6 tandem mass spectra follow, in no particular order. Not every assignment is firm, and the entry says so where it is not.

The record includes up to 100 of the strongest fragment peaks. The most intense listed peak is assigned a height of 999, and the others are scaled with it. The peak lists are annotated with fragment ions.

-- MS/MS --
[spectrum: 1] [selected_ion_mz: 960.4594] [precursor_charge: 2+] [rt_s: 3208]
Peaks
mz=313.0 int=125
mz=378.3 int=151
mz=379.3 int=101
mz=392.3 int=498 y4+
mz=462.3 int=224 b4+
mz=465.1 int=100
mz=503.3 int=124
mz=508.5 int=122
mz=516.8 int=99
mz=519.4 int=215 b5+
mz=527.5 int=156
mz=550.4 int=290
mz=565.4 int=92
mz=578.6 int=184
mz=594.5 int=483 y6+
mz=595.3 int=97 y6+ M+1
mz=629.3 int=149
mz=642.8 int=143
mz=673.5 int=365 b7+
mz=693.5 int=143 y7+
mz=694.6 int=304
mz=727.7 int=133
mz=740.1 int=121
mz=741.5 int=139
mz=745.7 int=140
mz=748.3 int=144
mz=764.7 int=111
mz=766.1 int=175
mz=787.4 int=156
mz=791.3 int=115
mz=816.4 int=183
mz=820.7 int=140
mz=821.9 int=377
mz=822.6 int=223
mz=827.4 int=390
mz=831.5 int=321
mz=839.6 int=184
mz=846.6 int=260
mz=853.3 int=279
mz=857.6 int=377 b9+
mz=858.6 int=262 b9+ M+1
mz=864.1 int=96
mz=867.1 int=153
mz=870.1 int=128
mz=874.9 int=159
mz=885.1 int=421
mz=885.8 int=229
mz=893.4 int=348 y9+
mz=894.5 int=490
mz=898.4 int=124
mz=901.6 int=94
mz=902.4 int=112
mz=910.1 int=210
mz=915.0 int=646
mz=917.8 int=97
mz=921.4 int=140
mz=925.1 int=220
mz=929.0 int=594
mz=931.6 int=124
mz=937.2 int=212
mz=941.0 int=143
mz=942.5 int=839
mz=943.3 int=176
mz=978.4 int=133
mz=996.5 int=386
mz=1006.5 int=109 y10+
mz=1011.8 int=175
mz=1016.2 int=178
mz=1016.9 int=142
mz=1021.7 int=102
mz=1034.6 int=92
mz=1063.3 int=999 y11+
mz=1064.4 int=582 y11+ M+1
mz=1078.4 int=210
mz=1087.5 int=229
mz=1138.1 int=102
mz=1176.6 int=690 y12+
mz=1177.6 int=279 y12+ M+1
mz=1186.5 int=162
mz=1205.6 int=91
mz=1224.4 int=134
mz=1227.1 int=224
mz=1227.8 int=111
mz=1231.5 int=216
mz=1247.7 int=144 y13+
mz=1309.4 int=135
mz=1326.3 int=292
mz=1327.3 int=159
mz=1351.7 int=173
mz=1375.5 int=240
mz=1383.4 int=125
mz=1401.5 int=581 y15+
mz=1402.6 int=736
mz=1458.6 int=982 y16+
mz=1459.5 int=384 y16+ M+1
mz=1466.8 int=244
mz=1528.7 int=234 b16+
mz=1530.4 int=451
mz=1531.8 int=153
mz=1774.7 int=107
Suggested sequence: C[+71.0371]SEAGPGALGLEAVSDSGTK
Assignment confidence: 0.90

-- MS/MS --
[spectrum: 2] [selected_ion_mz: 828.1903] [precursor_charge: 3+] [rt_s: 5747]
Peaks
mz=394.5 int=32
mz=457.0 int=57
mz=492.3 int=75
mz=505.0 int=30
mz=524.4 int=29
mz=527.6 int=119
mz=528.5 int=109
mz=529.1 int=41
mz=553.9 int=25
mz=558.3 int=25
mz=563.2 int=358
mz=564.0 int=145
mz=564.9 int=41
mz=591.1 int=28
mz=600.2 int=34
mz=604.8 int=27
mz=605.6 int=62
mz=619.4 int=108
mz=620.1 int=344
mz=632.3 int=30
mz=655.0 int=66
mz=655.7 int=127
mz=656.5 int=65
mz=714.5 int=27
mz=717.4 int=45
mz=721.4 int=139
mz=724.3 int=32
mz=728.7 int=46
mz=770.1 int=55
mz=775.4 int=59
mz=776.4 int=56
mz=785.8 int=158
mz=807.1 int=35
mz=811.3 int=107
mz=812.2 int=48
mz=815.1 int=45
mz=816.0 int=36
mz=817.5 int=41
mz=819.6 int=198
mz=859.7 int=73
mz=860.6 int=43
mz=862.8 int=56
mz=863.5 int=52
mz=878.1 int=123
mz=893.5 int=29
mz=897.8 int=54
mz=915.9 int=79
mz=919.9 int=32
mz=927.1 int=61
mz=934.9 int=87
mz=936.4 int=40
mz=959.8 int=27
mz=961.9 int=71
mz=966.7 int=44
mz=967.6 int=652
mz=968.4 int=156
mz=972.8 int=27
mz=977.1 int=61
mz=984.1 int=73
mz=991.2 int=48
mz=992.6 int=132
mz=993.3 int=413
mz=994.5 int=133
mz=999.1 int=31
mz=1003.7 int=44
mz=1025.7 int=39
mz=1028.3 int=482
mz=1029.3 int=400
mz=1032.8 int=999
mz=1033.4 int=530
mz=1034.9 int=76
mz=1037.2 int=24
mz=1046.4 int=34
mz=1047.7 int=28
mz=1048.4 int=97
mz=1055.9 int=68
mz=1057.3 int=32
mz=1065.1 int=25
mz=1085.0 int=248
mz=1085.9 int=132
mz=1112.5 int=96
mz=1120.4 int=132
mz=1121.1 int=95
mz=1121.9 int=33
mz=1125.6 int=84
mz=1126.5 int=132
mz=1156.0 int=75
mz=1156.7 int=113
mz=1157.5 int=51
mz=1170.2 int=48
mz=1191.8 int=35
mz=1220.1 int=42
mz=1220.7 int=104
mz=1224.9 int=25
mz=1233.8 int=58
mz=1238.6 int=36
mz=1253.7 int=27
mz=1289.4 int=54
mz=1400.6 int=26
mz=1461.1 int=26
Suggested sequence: no peptide assigned

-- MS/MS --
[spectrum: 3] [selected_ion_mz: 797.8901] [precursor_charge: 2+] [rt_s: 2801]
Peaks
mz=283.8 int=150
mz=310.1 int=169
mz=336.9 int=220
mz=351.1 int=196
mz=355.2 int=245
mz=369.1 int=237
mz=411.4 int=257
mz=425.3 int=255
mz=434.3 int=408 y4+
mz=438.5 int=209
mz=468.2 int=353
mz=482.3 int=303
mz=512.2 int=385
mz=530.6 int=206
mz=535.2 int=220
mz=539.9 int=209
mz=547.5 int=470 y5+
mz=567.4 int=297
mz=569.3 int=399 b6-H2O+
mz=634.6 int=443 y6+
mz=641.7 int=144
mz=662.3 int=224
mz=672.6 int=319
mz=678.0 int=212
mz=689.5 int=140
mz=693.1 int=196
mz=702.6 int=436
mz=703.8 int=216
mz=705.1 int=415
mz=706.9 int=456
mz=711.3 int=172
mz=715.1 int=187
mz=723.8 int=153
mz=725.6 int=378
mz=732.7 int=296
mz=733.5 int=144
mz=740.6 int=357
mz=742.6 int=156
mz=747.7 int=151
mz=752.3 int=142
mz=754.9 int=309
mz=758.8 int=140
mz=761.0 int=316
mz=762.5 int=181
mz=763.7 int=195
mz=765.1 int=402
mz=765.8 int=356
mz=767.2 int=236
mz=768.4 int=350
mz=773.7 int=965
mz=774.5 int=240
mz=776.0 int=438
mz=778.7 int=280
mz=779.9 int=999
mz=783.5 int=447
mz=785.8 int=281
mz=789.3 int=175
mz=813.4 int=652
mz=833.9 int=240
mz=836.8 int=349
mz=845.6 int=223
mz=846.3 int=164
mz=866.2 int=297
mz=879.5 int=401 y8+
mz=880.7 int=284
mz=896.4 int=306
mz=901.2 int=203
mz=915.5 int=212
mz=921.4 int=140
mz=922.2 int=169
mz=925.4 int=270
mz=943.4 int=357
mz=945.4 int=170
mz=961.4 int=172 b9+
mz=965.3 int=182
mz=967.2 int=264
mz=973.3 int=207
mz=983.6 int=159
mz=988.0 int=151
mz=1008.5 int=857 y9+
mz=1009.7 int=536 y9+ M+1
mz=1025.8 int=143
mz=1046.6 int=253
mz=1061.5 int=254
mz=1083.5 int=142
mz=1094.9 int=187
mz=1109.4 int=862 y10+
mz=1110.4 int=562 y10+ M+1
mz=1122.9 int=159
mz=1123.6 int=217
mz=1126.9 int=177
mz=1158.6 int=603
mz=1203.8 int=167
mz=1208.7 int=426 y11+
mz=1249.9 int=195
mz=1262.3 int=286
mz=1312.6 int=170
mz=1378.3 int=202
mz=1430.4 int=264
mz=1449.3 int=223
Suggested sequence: IN(+0.98)GTVTENMSLTDAK
Assignment confidence: 0.98
Mass error: +6.3 ppm
Share of listed intensity explained: 19%
Bond coverage: 7 of 14

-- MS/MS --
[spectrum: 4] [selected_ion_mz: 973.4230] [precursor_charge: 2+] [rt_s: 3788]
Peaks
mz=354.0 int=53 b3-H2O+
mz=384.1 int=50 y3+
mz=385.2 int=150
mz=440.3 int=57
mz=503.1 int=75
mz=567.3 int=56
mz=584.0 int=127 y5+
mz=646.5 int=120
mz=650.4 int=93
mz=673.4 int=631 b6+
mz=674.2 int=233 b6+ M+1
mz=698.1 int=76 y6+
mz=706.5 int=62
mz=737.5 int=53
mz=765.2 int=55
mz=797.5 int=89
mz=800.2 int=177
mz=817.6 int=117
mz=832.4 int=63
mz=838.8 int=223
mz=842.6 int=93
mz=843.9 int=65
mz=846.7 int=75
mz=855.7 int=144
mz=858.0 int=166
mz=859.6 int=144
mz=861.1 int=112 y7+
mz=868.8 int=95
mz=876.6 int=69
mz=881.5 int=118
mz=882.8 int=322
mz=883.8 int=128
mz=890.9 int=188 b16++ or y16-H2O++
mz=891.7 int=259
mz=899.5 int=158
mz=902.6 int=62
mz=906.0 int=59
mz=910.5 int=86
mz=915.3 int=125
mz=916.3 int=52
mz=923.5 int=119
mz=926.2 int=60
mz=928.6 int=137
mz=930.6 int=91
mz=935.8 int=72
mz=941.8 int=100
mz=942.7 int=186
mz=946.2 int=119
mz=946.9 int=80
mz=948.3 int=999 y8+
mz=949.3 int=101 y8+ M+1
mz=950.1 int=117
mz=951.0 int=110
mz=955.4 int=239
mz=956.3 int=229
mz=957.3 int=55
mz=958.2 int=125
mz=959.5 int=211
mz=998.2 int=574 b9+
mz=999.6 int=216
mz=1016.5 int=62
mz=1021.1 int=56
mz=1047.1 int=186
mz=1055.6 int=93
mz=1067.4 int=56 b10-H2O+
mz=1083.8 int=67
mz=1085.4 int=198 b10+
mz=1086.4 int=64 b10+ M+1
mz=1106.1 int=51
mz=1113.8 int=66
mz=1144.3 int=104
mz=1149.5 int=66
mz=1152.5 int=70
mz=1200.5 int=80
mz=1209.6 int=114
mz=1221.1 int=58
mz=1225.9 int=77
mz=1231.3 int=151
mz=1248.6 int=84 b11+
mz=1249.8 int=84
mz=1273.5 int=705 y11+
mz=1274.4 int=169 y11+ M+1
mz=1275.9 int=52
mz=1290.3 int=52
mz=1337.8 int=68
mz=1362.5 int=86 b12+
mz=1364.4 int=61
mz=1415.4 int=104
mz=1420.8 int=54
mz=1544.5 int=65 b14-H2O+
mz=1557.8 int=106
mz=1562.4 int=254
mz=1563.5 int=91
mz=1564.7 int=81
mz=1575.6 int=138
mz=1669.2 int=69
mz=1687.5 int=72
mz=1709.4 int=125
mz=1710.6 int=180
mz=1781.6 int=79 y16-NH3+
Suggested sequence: FSHDADPEVSYNSIFAM(+15.99)
Assignment confidence: 0.99
Mass error: +5.9 ppm
Share of listed intensity explained: 35%
Bond coverage: 6 of 16
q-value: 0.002

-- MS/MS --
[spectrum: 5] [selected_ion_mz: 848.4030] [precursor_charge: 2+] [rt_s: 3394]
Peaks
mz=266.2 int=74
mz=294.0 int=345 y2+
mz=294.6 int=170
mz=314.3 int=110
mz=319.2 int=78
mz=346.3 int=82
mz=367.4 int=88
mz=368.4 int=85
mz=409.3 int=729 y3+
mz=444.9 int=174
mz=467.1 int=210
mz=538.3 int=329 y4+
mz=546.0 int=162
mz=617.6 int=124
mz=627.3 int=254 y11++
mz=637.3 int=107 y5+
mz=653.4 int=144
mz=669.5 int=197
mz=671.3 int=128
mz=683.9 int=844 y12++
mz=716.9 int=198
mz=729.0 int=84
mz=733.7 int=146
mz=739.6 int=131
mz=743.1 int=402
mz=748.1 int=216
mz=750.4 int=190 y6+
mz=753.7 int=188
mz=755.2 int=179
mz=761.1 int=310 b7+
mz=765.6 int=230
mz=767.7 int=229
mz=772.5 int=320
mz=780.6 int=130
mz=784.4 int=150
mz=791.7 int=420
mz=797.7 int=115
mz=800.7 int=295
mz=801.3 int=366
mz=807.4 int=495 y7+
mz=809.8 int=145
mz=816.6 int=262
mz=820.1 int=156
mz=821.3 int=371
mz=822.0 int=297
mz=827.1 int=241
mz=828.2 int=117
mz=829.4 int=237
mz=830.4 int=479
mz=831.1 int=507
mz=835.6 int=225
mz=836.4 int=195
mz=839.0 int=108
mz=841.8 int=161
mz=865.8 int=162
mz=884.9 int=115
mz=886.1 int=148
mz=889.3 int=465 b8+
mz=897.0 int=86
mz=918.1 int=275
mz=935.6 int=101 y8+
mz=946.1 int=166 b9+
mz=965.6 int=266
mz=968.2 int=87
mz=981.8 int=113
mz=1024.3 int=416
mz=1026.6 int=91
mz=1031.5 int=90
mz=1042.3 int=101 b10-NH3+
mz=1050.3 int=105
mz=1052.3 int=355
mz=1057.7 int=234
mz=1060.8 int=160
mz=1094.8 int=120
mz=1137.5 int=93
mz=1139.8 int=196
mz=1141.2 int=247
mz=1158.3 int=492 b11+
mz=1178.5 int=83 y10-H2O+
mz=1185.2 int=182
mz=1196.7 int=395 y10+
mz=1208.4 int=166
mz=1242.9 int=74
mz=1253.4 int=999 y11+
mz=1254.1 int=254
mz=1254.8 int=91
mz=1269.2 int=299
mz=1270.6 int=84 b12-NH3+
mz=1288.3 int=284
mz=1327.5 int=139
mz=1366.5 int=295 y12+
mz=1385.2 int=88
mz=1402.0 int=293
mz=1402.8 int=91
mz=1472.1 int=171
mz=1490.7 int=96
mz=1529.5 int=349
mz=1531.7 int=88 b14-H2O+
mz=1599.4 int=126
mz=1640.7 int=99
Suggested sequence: EAELGNM(+15.99)QGLVEDFK
Assignment confidence: 0.99
Mass error: +5.5 ppm
Share of listed intensity explained: 31%
Bond coverage: 10 of 14
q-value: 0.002

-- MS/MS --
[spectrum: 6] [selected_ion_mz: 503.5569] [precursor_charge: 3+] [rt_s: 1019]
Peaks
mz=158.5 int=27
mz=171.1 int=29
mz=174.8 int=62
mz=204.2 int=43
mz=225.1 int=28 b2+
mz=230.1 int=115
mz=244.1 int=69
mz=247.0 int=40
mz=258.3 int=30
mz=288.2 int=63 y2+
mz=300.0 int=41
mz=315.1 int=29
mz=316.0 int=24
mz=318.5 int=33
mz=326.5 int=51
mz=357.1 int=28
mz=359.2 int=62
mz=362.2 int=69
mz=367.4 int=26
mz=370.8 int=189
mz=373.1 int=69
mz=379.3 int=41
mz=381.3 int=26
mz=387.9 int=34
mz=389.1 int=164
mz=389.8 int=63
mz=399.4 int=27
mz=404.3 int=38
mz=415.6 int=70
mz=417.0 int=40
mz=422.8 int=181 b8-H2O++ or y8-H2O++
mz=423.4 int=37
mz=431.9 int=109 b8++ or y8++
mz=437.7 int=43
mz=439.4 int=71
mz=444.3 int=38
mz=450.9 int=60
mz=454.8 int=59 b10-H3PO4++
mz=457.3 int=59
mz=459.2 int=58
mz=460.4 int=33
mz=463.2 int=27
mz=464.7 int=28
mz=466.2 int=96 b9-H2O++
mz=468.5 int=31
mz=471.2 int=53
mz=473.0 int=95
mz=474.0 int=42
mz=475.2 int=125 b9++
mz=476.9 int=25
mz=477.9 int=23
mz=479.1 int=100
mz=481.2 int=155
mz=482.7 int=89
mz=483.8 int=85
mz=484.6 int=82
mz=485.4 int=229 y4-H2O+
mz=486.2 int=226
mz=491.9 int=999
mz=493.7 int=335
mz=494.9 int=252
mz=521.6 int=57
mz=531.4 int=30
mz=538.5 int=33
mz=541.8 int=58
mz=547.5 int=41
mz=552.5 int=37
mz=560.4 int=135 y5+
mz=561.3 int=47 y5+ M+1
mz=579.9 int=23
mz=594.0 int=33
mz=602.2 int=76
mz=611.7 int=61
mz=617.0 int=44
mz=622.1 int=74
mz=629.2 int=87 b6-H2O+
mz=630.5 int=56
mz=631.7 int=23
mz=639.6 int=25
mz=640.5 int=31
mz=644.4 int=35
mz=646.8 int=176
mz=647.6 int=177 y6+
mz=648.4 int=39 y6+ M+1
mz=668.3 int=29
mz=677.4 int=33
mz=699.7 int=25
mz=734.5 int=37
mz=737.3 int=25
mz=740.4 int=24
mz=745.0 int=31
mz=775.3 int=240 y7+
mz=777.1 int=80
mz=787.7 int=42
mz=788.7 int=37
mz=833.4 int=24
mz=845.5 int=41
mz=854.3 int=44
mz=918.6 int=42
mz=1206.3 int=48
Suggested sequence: SHS(+79.97)PSASQSGSQLR
Assignment confidence: 0.70
Other candidates: SHSPS(+79.97)ASQSGSQLR 0.15; SHSPSAS(+79.97)QSGSQLR 0.05
These differ only in where the modification sits.

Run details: The sample analysed here came from Homo sapiens. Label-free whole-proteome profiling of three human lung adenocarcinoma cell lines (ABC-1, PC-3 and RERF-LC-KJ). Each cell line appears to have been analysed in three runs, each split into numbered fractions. Enzyme: trypsin. Mass spectrometer: LTQ Orbitrap. Fragmentation method: CID. Low-resolution MS/MS; allow 0.5 m/z on fragment masses.